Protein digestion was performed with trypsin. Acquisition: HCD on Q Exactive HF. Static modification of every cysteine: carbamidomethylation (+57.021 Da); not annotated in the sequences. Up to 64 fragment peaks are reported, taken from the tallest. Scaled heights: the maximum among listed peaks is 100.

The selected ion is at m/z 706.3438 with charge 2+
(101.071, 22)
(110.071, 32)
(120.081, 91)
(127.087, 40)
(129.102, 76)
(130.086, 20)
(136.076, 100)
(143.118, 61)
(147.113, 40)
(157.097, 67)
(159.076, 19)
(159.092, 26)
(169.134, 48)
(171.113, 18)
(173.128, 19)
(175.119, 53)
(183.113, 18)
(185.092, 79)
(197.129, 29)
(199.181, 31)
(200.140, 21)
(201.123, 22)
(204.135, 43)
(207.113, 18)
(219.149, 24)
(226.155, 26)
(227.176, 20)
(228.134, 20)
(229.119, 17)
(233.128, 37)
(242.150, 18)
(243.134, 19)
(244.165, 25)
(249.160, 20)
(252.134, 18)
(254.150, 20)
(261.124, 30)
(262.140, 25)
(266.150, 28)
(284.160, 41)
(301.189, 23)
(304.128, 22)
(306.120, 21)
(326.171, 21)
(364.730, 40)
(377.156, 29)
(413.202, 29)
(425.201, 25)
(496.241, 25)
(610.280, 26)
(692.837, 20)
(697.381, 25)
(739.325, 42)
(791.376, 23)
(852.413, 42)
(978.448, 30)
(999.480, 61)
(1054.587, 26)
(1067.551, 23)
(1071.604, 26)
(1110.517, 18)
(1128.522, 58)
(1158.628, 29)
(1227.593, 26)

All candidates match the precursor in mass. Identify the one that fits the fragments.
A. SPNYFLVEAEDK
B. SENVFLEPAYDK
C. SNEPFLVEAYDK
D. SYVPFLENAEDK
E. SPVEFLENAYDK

The peptide is SPVEFLENAYDK (E). Match counts for b and y ions: 4 for A, 4 for B, 4 for C, 2 for D and 13 for E.

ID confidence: very high, 99%
Labelled peaks: 120.081 (imm(F)); 129.102 (y1-H2O); 130.086 (y1-NH3); 136.076 (imm(Y)); 147.113 (y1); 157.097 (a2); 169.134 (internal-PV-CO); 185.092 (b2); 197.129 (internal-PV); 201.123 (internal-VE-CO); 229.119 (internal-VE); 243.134 (internal-LE); 262.140 (y2); 266.150 (b3-H2O); 284.160 (b3); 326.171 (internal-PVE); 413.202 (b4); 425.201 (y3); 496.241 (y4); 610.280 (y5); 739.325 (y6); 852.413 (y7); 999.480 (y8); 1110.517 (y9-H2O); 1128.522 (y9); 1227.593 (y10)